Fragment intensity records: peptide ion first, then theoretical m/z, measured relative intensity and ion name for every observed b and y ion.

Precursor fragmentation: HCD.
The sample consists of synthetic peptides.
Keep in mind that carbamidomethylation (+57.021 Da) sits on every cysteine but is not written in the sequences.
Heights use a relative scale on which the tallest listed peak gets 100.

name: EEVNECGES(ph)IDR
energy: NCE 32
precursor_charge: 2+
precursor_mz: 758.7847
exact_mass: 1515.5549
masses: [175.119,259.092,290.146,358.161,403.230,570.228,756.292,916.323,1159.409,1258.477]
heights: [39,100,36,11,10,16,36,22,25,9]
label: ["y1","b2","y2","b3","y3","y4","y6","y7","y9","y10"]

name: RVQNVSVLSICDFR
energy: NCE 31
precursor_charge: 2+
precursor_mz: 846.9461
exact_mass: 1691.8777
masses: [175.119,322.187,597.347,783.447,797.361,896.531,910.445,983.563,1096.546,1309.657,1371.705,1437.715,1518.773,1536.784]
heights: [11,100,1,4,3,6,1,3,7,1,64,2,1,4]
label: ["y1","y2","b5","b7","y6","b8","y7","b9","y9","y11","b12","y12","b13","y13"]

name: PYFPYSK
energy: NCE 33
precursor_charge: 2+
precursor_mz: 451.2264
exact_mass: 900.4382
masses: [147.113,234.145,261.123,397.208,408.192,494.261,505.245,641.329,804.393]
heights: [14,40,57,16,21,100,5,43,22]
label: ["y1","y2","b2","y3","b3","y4","b4","y5","y6"]

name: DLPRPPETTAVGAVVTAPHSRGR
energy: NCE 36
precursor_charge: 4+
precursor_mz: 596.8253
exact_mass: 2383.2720
masses: [175.119,229.118,232.140,355.196,390.715,441.239,482.272,490.773,504.261,539.780,540.307,575.826,589.314,604.336,635.010,653.871,666.353,687.043,689.389,709.385,719.394,737.394,739.913,780.422,790.437,805.420,881.470,906.468,952.011,980.538,1007.516,1078.553]
heights: [10,10,2,11,6,14,8,22,4,6,20,18,3,100,4,32,3,3,21,8,99,6,7,3,3,5,4,3,14,3,5,11]
label: ["y1","b2","y2","y6++","y7++","y8++","b4","y9++","b9++","b10++","y10++","y11++","b11++","y12++","y19+++","y13++","b20+++","y20+++","y14++","y6","y21+++","b22+++","y15++","y7","y16++","b7","y8","b8","y19++","y9","b9","b10"]

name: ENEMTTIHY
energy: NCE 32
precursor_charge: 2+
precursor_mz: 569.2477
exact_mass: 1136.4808
masses: [182.081,244.093,317.663,319.140,373.135,432.224,533.272,634.320,765.360,894.403,1008.445]
heights: [8,16,1,100,11,15,25,61,29,15,2]
label: ["y1","b2","y5++","y2","b3","y3","y4","y5","y6","y7","y8"]

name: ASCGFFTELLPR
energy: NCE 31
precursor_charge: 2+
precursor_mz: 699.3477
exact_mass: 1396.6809
masses: [159.076,175.119,272.172,319.107,376.129,385.256,498.340,523.197,620.313,627.382,670.265,728.430,875.499,900.356,1022.567,1079.588,1239.619]
heights: [6,6,54,4,7,21,20,4,4,22,1,60,100,1,33,71,13]
label: ["b2","y1","y2","b3","b4","y3","y4","b5","y10++","y5","b6","y6","y7","b8","y8","y9","y10"]

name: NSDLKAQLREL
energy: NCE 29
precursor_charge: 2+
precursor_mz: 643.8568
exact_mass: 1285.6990
masses: [202.082,261.145,317.109,417.246,429.264,430.193,485.806,513.788,530.330,543.319,558.288,578.309,586.835,629.325,658.388,729.425,757.384,857.520,870.468,970.604,1085.631,1172.663]
heights: [41,1,50,14,14,21,34,14,14,27,4,17,31,10,30,100,4,52,3,21,13,1]
label: ["b2","y2","b3","y3","y7++","b4","y8++","b9++","y4","y9++","b5","b10++","y10++","b6","y5","y6","b7","y7","b8","y8","y9","y10"]

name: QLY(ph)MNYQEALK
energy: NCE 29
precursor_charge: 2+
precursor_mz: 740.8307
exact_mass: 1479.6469
masses: [147.113,242.150,260.197,331.234,460.277,485.180,498.745,588.335,620.259,676.801,730.263,751.398,865.441,893.326,996.482,1239.512,1352.596]
heights: [50,21,36,40,39,9,2,52,3,10,3,67,100,7,81,90,4]
label: ["y1","b2","y2","y3","y4","b3","y8++","y5","y9++","y10++","b5","y6","y7","b6","y8","y9","y10"]